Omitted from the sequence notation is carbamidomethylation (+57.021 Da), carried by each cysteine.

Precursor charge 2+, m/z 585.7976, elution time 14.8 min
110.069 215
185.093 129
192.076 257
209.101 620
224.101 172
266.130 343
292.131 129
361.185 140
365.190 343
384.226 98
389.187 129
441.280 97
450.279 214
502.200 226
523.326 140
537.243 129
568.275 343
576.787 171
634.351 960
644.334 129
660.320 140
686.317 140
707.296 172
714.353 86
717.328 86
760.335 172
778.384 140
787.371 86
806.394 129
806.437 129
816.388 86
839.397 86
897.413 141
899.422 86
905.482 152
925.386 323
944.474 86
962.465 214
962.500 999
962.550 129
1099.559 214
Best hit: AHGVGDPSGFVK - 99%
Mods: none
Chemical formula: C52H79N15O16
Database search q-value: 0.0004
Precursor neutral mass: 1169.581 Da
Order not shown by the fragments: G5-D6, P7-S8, G9-K12
Fragment matches: imm H at 110.069, internal-PS at 185.093, b2 at 209.101, b3 at 266.130, internal-SGF at 292.131, b4 at 365.190, y4 at 450.279, b6 at 537.243, parent-H2O++ at 576.787, y6 at 634.351, b9-H2O at 760.335, y8 at 806.394, y9 at 905.482, y10-H2O at 944.474, y10 at 962.500, y11 at 1099.559

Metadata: Protease: trypsin. MS used: TripleTOF 5600.